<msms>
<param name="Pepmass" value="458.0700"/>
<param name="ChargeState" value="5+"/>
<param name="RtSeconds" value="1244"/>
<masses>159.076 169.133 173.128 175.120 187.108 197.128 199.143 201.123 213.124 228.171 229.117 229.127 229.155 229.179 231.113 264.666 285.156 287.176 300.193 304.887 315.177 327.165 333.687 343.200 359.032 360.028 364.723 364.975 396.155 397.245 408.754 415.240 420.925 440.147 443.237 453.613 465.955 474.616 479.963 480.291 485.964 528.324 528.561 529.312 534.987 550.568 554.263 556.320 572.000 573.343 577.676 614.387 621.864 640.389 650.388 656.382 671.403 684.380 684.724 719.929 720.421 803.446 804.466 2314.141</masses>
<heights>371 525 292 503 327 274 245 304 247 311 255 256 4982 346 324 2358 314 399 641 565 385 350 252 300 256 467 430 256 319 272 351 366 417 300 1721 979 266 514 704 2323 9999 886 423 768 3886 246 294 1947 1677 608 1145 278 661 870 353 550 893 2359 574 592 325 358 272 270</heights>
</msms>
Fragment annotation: 175.120 is y(1) +R; 640.389 is y(5); 453.613 is y(11)+++; 485.964 is y(12)+++ +P; 534.987 is y(13)+++ +F; 577.676 is y(14)+++ +Q; 159.076 is b(2) +SA; 315.177 is b(3) +R; 443.237 is b(5) +AG; 556.320 is b(6) +L; 684.380 is b(7) +Q; 621.864 is y(10)-NH3++; 671.403 is y(11)-NH3++; 719.929 is y(12)-NH3++; 333.687 is b(7)-H2O++; 415.240 is a(5); 528.324 is a(6); 656.382 is a(7); 169.133 is PV-CO internal; 197.128 is PV internal
Putative IDs:
1. SARAGLQFPVGRIHRHLKSR (probable)
PTMs: none; Formula: C100H168N38O24; Monoisotopic mass: 2285.3094 Da; Share of listed intensity explained: 53%; Bonds covered: 9 of 19; Species: Hermetia illucens; Neutral mass: 2285.314 Da; Residues the ladder does not order: S1-A2, A4-G5, V10-R15, H16-S19

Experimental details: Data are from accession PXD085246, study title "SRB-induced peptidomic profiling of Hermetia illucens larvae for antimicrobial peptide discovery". The sample under study is from Hermetia illucens. Recorded for this sample: material: whole larvae; time: fifth-instar larvae, 24 h after challenge; treatment: untreated control; extract: 8 M urea lysate, ultrafiltration filtrate (peptides). A protease was not used on the sample before the peptides were measured. Instrument: Q Exactive HF-X; fragmentation: HCD.